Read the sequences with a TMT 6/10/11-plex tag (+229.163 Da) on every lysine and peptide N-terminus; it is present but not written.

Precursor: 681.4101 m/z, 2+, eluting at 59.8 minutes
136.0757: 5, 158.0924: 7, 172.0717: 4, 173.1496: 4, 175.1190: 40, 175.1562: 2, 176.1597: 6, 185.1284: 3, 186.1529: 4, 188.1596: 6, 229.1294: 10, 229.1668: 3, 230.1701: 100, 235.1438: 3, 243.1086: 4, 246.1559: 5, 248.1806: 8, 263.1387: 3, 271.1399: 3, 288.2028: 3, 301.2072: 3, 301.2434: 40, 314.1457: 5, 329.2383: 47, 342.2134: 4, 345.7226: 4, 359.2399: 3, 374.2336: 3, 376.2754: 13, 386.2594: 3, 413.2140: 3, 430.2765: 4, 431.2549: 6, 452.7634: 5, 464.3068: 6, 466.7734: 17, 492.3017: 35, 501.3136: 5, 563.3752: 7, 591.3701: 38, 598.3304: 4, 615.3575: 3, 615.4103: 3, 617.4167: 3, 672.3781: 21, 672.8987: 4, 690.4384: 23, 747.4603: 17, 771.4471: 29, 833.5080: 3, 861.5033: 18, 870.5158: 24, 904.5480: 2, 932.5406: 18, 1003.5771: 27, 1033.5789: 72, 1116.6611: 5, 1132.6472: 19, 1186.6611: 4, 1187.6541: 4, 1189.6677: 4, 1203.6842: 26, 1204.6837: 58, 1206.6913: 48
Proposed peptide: VYVVGNAAIAR
Estimated confidence: near certain, 99%
Calculated mass: 1360.8030 Da; Intensity explained: 71%; Bonds covered: 10 of 10; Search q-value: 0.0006; Source protein: GH10306p (Dmel\CG5577, Q8SXC0); Organism: Drosophila melanogaster
Ions assigned: [(136.0757, "Y immonium"), (158.0924, "y1-17"), (172.0717, "GN internal"), (175.1190, "y1"), (185.1284, "AI internal"), (229.1294, "y2-17"), (230.1701, "intact tag"), (235.1438, "YV-28 internal"), (243.1086, "GNA internal"), (246.1559, "y2"), (263.1387, "YV internal"), (271.1399, "VGN internal"), (301.2434, "a1"), (314.1457, "GNAA internal"), (329.2383, "b1"), (342.2134, "y3-17"), (359.2399, "y3"), (430.2765, "y4"), (464.3068, "a2"), (492.3017, "b2"), (501.3136, "y5"), (563.3752, "a3"), (591.3701, "b3"), (598.3304, "y6-17"), (615.3575, "y6"), (672.3781, "y7"), (672.8987, "parent-17^2+"), (690.4384, "b4"), (747.4603, "b5"), (771.4471, "y8"), (833.5080, "a6"), (861.5033, "b6"), (870.5158, "y9"), (904.5480, "a7"), (932.5406, "b7"), (1003.5771, "b8"), (1033.5789, "y10"), (1116.6611, "b9")]

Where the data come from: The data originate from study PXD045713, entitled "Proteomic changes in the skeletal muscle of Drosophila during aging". The sample derives from Drosophila melanogaster. Sample details: run type: fraction series; strain: w1118; material: thorax (skeletal muscle), male; mixed conditions: age 1 week and 8 weeks; fraction: 7. Digestion enzyme: trypsin. Peptides were fragmented with HCD and the spectra were recorded on Orbitrap Fusion.